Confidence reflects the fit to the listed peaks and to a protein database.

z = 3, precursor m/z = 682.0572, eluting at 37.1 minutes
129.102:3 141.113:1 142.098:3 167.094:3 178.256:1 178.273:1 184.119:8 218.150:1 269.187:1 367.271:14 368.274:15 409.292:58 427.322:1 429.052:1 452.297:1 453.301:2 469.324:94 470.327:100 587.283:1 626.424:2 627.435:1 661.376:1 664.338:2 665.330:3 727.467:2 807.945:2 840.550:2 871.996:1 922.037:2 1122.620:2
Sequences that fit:
1. TTVKESATEEKLTPVVLAK (confidence 0.90)
Modifications: none; Elemental formula: C90H158N22O31; Calculated monoisotopic mass: 2043.1463 Da; Intensity explained: 4%; Bond coverage: 6 of 18; Source protein: Dynactin subunit 2 (Dctn2, Q99KJ8); Protein's organism: Mus musculus; Residues the ladder does not order: T1-V3, K4-K11, P14-V15, V16-L17, A18-K19
Peak assignments: 218.150 (y(2)), 626.424 (y(6)), 727.467 (y(7)), 840.550 (y(8)), 871.996 (y(16)++), 807.945 (b(15)++), 129.102 (y(1)-H2O)

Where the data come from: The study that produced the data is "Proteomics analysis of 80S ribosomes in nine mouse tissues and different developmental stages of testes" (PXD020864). The sample originates from Mus musculus. Conditions of this sample: material: brain; time: adult; extract: 80S ribosome (monosome) proteins. Proteolysis: trypsin. The fragmentation method was HCD, and the measurements were made on Orbitrap Fusion Lumos.